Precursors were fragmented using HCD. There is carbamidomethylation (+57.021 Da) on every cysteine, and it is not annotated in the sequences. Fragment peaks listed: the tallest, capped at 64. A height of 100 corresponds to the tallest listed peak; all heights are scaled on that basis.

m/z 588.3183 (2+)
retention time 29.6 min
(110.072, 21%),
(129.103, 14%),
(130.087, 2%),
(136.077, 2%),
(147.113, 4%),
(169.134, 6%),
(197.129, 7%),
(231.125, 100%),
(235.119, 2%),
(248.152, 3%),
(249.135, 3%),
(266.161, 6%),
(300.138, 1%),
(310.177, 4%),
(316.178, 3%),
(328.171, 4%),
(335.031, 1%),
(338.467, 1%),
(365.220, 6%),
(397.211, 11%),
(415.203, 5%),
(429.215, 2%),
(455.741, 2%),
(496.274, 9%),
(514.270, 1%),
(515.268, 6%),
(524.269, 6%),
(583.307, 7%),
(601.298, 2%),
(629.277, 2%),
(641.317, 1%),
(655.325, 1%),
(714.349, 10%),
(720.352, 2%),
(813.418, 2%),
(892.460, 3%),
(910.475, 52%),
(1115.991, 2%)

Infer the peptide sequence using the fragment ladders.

Precursor record: m/z 588.3183 | charge 2+ | neutral mass 1174.622 Da.

The y ladder begins at 19.018 (water plus a proton) and is read from the C-terminus:
y1 147.113: +128.095 = K
y2 310.177: +163.064 = Y
y3 397.211: +87.034 = S
y4 496.274: +99.063 = V
y5 583.307: +87.033 = S
y6 714.349: +131.042 = M
y7 813.418: +99.069 = V
y8 910.475: +97.057 = P
Spacing between the final y ion and MH+: 265.15 = possibly H + K

Together the steps give [265.15]PVMSVSYK, with each open stretch written as its mass.

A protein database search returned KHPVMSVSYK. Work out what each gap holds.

- KH: calculated 265.154, observed 265.15
The whole peptide comes to 1174.617 Da, against 1174.622 measured.

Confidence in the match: firm, 99%
Fragment matches: Imm-H 110.072, y1-H2O 129.103, y1-NH3 130.087, Imm-Y 136.077, y1 147.113, internal PV-CO 169.134, internal PV 197.129, internal HP 235.119, b2-H2O 248.152, b2-NH3 249.135, b2 266.161, y2 310.177, internal PVM 328.171, y3 397.211, internal PVMS 415.203, y8++ 455.741, y4 496.274, internal PVMSV 514.270, b9++ 515.268, y9++ 524.269, y5 583.307, internal PVMSVS 601.298, y6 714.349, y7 813.418, y8-H2O 892.460, y8 910.475